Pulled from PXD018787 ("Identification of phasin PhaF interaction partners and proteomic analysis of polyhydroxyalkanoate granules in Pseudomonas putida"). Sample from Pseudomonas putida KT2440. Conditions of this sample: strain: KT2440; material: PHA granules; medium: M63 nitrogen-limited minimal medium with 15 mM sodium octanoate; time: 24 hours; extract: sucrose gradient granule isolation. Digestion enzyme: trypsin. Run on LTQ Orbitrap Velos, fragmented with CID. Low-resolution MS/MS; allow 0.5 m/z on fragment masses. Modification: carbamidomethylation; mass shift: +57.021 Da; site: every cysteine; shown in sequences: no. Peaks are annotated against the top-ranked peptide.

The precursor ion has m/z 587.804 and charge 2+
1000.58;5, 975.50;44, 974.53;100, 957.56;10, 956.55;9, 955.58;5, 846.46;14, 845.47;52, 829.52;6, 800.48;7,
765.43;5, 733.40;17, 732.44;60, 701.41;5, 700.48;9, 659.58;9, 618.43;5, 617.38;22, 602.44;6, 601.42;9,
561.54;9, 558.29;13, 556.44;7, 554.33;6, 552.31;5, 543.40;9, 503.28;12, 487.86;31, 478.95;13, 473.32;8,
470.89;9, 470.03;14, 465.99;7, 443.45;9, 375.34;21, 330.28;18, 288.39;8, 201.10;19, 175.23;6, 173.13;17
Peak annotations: [(175.23, "y1 +R"), (288.39, "y2 +I"), (375.34, "y3 +S"), (503.28, "y4 +Q"), (617.38, "y5 +N"), (732.44, "y6 +D"), (845.47, "y7 +L"), (974.53, "y8 +E"), (487.86, "y8(2+)"), (201.10, "b2 +TV"), (330.28, "b3 +E"), (443.45, "b4 +L"), (558.29, "b5 +D"), (800.48, "b7 +NQ"), (1000.58, "b9 +SI"), (956.55, "y8-H2O"), (957.56, "y8-NH3"), (478.95, "y8-H2O(2+)"), (173.13, "a2"), (618.43, "y5 13C"), (733.40, "y6 13C"), (846.46, "y7 13C"), (975.50, "y8 13C")]
Candidate: TVELDNQSIR
How sure: 99%
Mods: none; Formula: C48H83N15O19; Monoisotopic mass: 1173.5990 Da; Taxon: Pseudomonas putida; Order not shown by the fragments: T1-V2